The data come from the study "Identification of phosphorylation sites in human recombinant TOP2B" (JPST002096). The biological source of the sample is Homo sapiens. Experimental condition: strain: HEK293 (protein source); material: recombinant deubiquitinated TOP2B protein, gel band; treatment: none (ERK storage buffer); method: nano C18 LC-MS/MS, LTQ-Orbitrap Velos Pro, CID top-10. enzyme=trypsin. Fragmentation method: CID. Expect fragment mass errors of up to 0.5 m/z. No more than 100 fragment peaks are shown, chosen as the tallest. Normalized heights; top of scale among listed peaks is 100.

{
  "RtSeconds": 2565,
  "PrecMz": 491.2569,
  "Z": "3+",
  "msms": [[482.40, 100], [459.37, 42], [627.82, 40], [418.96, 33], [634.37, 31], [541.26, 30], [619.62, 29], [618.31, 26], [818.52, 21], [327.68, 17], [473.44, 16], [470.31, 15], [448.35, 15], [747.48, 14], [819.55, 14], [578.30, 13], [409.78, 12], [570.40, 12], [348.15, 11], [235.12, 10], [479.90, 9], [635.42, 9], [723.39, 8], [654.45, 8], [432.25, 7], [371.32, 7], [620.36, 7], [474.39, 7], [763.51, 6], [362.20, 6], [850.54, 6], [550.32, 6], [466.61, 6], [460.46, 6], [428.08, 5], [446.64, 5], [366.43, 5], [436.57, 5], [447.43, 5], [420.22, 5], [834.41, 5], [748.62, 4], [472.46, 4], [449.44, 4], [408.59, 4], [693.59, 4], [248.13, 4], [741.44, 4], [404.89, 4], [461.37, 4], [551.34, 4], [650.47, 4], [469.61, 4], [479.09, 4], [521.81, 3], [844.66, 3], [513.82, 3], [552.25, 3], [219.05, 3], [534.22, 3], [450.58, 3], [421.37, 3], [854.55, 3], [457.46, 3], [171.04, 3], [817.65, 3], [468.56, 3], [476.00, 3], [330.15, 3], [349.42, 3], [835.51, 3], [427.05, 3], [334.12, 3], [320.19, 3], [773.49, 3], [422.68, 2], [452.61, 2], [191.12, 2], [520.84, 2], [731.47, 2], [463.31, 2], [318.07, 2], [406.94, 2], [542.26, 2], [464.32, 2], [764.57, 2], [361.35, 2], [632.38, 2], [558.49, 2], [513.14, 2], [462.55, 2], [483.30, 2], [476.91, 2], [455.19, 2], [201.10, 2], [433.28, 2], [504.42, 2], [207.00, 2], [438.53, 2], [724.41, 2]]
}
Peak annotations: 432.25 -> y4; 618.31 -> y5 +W; 731.47 -> y6 +I; 818.52 -> y7 +S; 409.78 -> y7(2+); 541.26 -> b5; 327.68 -> b6(2+) +I; 741.44 -> b7 +S; 854.55 -> b8 +I; 723.39 -> b7-H2O; 418.96 -> b8-H2O(2+); 654.45 -> b6 or b12-H2O(2+); 433.28 -> y4+i; 542.26 -> b5+i; 819.55 -> y7+i
Candidate: PESNIISIWNNGK, probability 99%
Modified residues: none
Molecular formula: C65H102N18O21
Theoretical neutral mass: 1470.7467 Da
Mass error: +1.5 ppm
Explained intensity: 24%
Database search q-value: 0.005
Protein: DNA topoisomerase 2-beta (TOP2B, Q02880)
Taxon: Homo sapiens
Observed mass: 1470.749 Da
Termini: one end was not made by the enzyme